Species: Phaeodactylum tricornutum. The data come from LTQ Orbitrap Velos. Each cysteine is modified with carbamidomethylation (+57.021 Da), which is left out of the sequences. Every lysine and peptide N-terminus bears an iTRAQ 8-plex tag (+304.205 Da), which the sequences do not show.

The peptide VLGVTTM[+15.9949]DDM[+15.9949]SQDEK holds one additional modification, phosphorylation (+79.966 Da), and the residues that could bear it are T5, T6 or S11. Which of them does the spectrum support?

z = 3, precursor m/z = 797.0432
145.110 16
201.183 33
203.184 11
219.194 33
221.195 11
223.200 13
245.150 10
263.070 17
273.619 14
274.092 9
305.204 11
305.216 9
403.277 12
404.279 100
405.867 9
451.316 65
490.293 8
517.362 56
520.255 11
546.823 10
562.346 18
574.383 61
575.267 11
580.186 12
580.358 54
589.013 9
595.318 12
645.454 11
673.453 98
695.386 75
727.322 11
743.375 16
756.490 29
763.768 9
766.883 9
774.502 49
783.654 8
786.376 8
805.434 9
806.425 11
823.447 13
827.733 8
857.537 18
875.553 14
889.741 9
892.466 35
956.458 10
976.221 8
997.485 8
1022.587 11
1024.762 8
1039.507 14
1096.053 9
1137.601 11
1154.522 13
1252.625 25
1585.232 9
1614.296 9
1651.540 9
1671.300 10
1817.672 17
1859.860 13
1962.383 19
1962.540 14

There is a fit between b_6 at 875.553, b_8 at 1137.601 and b_9 at 1252.625 and S11, and none between b_6 at 875.553, b_8 at 1137.601 and b_9 at 1252.625 and T6. When tested against b_5 at 774.502, b_6 at 875.553 and b_9 at 1252.625, the placement at S11 holds and the placement at T5 does not. The position is S11, as in VLGVTTM[+15.9949]DDM[+15.9949]S[+79.9663]QDEK.

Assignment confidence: 99%
Peak assignments:
internal-M[+15.9949]D	263.070
whole tag	305.216
b_1	404.279
y_1	451.316
b_2	517.362
y_6-H3PO4^2	520.255
y_2-H2O	562.346
b_3	574.383
y_2	580.358
a_4	645.454
b_4	673.453
y_3	695.386
b_5-H2O	756.490
b_5	774.502
y_4-H2O	805.434
y_4-NH3	806.425
y_4	823.447
b_6-H2O	857.537
b_6	875.553
y_5-H3PO4	892.466
b_7	1022.587
y_6-H3PO4	1039.507
b_8	1137.601
y_7-H3PO4	1154.522
b_9	1252.625